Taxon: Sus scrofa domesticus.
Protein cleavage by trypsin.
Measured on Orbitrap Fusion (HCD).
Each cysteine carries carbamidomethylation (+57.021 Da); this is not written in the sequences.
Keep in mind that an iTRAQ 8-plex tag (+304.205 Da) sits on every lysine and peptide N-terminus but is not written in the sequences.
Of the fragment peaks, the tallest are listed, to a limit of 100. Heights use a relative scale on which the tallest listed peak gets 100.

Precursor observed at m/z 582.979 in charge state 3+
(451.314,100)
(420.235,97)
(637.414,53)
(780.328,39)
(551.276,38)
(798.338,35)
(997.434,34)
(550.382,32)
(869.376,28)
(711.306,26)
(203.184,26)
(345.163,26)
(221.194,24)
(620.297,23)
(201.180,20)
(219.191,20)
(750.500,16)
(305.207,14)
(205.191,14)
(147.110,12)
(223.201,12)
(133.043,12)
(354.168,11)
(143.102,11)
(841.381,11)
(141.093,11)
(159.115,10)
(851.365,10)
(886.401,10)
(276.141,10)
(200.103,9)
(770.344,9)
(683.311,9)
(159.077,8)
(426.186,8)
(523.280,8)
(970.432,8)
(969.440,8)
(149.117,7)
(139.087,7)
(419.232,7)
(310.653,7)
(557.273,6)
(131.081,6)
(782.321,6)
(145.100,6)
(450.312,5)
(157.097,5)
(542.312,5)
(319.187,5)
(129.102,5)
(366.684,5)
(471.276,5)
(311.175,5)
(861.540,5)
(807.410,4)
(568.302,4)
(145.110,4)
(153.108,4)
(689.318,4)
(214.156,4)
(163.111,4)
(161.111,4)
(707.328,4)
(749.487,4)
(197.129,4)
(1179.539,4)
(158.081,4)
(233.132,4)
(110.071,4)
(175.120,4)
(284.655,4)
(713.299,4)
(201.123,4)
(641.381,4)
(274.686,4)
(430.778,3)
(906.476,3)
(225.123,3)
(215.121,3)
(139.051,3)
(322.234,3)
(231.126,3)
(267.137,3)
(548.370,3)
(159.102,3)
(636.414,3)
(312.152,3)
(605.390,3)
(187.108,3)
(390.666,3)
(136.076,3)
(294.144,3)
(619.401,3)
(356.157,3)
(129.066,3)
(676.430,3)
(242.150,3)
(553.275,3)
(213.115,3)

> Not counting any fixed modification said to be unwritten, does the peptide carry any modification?
No reportable modification.

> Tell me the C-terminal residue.
Lysine (K)

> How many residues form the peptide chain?
Peptide length = 10 residues.

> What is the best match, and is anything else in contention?
1) DMCSAQLSVK (99%)

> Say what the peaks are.
internal SA-CO = 131.081; immonium C(cam) = 133.043; internal SA = 159.077; internal SV = 187.108; internal AQ = 200.103; internal LS = 201.123; internal QL-CO = 214.156; internal QL = 242.150; b1 = 420.235; y5-H2O++ = 430.778; y1 = 451.314; a2 = 523.280; y2 = 550.382; b2 = 551.276; y3-H2O = 619.401; y3 = 637.414; a3 = 683.311; b3 = 711.306; y4 = 750.500; a4 = 770.344; b4-H2O = 780.328; b4 = 798.338; a5 = 841.381; b5-H2O = 851.365; y5-NH3 = 861.540; b5 = 869.376; a6 = 969.440; b6 = 997.434; b8-H2O = 1179.539

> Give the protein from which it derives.
Titin (A0A480SN35), residues 1819 to 1828 (not unique: other genes encoding it, 4).

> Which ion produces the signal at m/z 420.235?
m/z 420.235 is due to b1, that is, the first residue (D), charge 1+.